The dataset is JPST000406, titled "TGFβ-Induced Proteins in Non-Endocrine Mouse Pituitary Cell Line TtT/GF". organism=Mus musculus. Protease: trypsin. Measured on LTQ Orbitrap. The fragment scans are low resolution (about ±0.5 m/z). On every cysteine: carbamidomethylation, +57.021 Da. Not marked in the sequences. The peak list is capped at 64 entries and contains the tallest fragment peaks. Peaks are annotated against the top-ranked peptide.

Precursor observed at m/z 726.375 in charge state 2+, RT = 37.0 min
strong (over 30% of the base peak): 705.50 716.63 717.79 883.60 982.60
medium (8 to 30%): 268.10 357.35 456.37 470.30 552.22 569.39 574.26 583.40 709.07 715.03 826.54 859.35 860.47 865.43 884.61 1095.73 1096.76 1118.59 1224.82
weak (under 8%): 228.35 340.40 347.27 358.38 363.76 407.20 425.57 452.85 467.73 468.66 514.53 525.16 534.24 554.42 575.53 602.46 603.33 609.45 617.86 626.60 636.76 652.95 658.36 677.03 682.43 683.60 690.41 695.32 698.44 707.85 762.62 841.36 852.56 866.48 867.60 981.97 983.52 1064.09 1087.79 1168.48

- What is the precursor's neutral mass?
  Computed: 1450.735 Da. Method: (m/z − 1.00728) × 2.

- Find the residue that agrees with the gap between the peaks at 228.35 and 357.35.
  Subtraction gives 129.00, which matches the residue mass of glutamate (E) (129.04).

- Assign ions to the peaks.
  228.35	b2
268.10	y2
340.40	b3-17
357.35	b3
358.38	b3 13C
470.30	b4
552.22	b5-17
569.39	b5
583.40	y5
609.45	b6-17
626.60	b6
826.54	y7
852.56	b8-17
865.43	y8-18
883.60	y8
884.61	y8 13C
982.60	y9
983.52	y9 13C
1095.73	y10
1096.76	y10 13C
1224.82	y11

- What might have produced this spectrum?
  {"LNEIVGNEDTVSR[Label:13C(6)]": "99%"}

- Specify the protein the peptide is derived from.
  Replication factor C subunit 2 (Rfc2, Q9WUK4), residues 42 to 54.

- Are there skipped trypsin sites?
  It has none.